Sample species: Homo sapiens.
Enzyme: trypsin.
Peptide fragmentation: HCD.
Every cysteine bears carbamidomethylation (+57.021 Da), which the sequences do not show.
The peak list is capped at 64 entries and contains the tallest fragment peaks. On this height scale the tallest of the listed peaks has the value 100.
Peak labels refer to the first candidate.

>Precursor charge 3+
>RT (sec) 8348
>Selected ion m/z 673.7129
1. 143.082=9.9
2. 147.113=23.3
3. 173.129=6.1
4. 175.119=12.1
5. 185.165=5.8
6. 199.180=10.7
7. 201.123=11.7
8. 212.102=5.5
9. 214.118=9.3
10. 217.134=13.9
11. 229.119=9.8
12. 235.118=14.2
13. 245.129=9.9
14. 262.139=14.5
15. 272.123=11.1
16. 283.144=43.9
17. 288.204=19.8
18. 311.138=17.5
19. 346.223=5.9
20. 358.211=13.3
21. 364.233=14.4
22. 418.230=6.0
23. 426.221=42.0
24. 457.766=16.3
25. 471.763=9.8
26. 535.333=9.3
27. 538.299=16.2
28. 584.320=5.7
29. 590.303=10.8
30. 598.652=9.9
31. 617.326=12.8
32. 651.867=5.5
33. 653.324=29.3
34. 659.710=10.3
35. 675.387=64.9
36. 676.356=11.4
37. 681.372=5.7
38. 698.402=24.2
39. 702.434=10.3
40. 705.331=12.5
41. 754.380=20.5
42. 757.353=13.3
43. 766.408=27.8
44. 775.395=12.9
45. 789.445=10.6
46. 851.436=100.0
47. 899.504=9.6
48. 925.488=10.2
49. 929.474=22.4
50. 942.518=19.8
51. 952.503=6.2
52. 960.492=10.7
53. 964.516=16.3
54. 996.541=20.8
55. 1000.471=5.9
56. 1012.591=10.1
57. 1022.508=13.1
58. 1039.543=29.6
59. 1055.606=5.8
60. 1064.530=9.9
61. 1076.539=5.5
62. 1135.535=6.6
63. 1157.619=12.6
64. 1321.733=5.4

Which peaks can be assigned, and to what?
y1: 147.113
y2: 262.139
internal PFI: 358.211
y7(2+): 426.221
b7(2+): 471.763
b4: 535.333
y13(3+): 538.299
internal PHQQV: 590.303
y5: 617.326
b5-NH3: 681.372
b5: 698.402
internal PHQQVD: 705.331
y6: 754.380
y7: 851.436
b7-NH3: 925.488
b7: 942.518
y8: 964.516
b8: 1055.606
y11: 1321.733

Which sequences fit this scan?
(+43.01)-LLHKYPFILPHQQVDK, probability 0.98